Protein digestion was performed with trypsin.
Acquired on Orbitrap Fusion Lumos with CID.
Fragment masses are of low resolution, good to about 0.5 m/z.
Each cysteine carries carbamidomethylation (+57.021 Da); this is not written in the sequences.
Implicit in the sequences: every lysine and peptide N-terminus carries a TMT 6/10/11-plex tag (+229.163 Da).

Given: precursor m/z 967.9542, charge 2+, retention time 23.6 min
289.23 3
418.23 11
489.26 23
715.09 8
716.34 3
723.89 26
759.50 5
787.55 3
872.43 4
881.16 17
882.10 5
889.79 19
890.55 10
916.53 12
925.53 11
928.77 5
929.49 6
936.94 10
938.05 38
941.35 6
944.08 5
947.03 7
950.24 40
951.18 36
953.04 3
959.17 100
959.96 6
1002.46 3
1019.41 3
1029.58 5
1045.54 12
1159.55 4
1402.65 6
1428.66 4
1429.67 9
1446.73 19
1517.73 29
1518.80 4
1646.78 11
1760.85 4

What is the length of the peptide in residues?
The peptide has 15 residues.

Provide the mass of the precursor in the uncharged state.
1933.894 Da [(m/z − 1.00728) × 2].

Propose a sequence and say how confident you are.
SGDNLAEENSRDENR
Confidence in the match: secure
Other possibilities: none

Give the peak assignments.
{"418.23": "y3", "489.26": "b3", "715.09": "y12-H2O²⁺", "723.89": "y12²⁺", "787.55": "b6", "872.43": "y7-H2O", "881.16": "b14²⁺", "916.53": "b7", "959.17": "prec-H2O²⁺", "1002.46": "y8-NH3", "1019.41": "y8", "1045.54": "b8", "1159.55": "b9", "1402.65": "b11", "1428.66": "y12-H2O", "1429.67": "y12-NH3", "1446.73": "y12", "1517.73": "b12", "1518.80": "b12 iso1", "1646.78": "b13", "1760.85": "b14"}

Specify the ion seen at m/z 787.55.
The peak at m/z 787.55 comes from b6, that is, the first 6 residues (SGDNLA), charge 1+.

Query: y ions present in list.
y3, y8 and y12.